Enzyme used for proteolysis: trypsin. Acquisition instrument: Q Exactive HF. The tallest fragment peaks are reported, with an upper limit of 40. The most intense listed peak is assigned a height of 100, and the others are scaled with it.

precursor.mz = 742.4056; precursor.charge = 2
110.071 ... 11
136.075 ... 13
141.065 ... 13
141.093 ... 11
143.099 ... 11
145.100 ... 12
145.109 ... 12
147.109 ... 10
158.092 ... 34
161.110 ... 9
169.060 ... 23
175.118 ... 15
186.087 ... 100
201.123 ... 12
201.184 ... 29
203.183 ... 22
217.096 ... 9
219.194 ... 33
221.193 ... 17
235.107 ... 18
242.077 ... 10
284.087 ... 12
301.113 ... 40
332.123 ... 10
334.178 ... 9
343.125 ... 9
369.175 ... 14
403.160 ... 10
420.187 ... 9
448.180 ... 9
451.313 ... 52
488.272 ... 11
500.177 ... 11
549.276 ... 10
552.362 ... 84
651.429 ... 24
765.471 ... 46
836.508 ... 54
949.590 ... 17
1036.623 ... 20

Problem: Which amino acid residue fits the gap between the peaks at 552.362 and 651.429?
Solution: The match is valine (V): gap 99.067, residue mass 99.068.

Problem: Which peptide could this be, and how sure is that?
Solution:
1. NADFSLANVTK[+304.2054] (0.99)

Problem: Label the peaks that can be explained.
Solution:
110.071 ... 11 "?"
136.075 ... 13 "?"
141.065 ... 13 "?"
141.093 ... 11 "?"
143.099 ... 11 "?"
145.100 ... 12 "?"
145.109 ... 12 "?"
147.109 ... 10 "?"
158.092 ... 34 "a2"
161.110 ... 9 "?"
169.060 ... 23 "b2-NH3"
175.118 ... 15 "?"
186.087 ... 100 "b2"
201.123 ... 12 "internal-SL"
201.184 ... 29 "?"
203.183 ... 22 "?"
217.096 ... 9 "internal-FS-H2O"
219.194 ... 33 "?"
221.193 ... 17 "?"
235.107 ... 18 "internal-FS"
242.077 ... 10 "?"
284.087 ... 12 "b3-NH3"
301.113 ... 40 "b3"
332.123 ... 10 "?"
334.178 ... 9 "?"
343.125 ... 9 "?"
369.175 ... 14 "?"
403.160 ... 10 "?"
420.187 ... 9 "a4"
448.180 ... 9 "b4"
451.313 ... 52 "y1"
488.272 ... 11 "?"
500.177 ... 11 "?"
549.276 ... 10 "?"
552.362 ... 84 "y2"
651.429 ... 24 "y3"
765.471 ... 46 "y4"
836.508 ... 54 "y5"
949.590 ... 17 "y6"
1036.623 ... 20 "y7"